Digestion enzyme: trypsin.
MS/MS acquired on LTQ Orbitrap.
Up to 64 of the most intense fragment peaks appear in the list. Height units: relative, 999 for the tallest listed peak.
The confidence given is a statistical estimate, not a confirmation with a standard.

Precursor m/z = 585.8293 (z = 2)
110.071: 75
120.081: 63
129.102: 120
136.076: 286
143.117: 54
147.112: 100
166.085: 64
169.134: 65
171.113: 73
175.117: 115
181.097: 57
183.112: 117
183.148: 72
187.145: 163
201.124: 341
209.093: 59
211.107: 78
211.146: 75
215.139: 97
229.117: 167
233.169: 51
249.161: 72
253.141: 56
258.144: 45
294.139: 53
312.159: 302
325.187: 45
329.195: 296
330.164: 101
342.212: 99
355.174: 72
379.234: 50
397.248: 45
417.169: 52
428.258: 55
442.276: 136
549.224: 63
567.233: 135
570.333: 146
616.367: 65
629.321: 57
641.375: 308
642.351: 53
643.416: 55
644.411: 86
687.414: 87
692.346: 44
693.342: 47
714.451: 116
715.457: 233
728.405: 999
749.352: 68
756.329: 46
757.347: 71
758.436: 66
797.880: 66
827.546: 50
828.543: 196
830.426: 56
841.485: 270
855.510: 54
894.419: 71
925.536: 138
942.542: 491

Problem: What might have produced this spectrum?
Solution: EVTLSAQLPGR
Conf.: very high

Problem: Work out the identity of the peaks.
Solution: 175.117 [y1+], 329.195 [y3+], 442.276 [y4+], 570.333 [y5+], 641.375 [y6+], 728.405 [y7+], 841.485 [y8+], 942.542 [y9+], 229.117 [b2+], 330.164 [b3+], 211.107 [b2-H2O+], 312.159 [b3-H2O+], 201.124 [a2+], 187.145 [internal-TL-CO], 215.139 [internal-TL]

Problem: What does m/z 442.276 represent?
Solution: The annotation at m/z 442.276 is y4+, which stands for the last 4 residues (LPGR), charge 1+.

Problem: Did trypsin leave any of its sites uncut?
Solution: Missed cleavages: none.

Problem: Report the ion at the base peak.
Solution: m/z: 728.405 | Ion: y7+ | Description: the last 7 residues (SAQLPGR), charge 1+

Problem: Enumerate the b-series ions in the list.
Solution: b2 and b3.